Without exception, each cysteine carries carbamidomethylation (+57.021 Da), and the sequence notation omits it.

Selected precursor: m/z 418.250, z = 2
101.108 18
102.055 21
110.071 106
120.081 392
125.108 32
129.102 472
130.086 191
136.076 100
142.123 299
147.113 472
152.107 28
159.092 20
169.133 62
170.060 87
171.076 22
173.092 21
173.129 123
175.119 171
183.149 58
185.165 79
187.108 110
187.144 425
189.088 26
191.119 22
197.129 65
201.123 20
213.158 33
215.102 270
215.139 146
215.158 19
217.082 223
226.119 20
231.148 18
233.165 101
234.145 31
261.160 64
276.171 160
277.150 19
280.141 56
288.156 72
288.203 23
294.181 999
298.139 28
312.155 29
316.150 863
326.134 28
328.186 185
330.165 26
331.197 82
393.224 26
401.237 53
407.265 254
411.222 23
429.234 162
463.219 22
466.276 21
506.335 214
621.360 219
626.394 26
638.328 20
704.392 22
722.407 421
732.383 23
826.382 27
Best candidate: ITDVIFK (prob. 0.99)
PTMs: none
Molecular formula: C40H66N8O11
Cleavages seen: 6 of 6
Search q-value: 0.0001
Protein's organism: Neurospora crassa
Annotated peaks:
m/z 294.181: y2
m/z 316.150: int(TDV)
m/z 147.113: y1
m/z 129.102: y1-H2O
m/z 187.144: a2
m/z 722.407: y6
m/z 120.081: Imm-F
m/z 215.102: int(DV)
m/z 407.265: y3
m/z 217.082: int(TD)
m/z 621.360: y5
m/z 506.335: y4
m/z 130.086: y1-NH3
m/z 328.186: int(DVI)
m/z 429.234: b4
m/z 276.171: y2-H2O
m/z 215.139: b2
m/z 187.108: int(DV-CO)
m/z 233.165: int(IF-CO)
m/z 185.165: int(VI-CO)
m/z 197.129: b2-H2O
m/z 261.160: int(IF)
m/z 401.237: a4
m/z 213.158: int(VI)
m/z 312.155: b3-H2O
m/z 298.139: int(TDV-H2O)
m/z 189.088: int(TD-CO)
m/z 330.165: b3
m/z 411.222: b4-H2O
m/z 704.392: y6-H2O
m/z 101.108: Imm-K

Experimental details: This one is from Neurospora crassa. Sample conditions: strain: FGSC 2489; genotype: wild type; medium: Vogel's salts, pre-grown on 2% sucrose; treatment: glucomannodextrins; dose: 2 mM; time: 2 minute. For digestion, trypsin was used. Acquired on Q Exactive.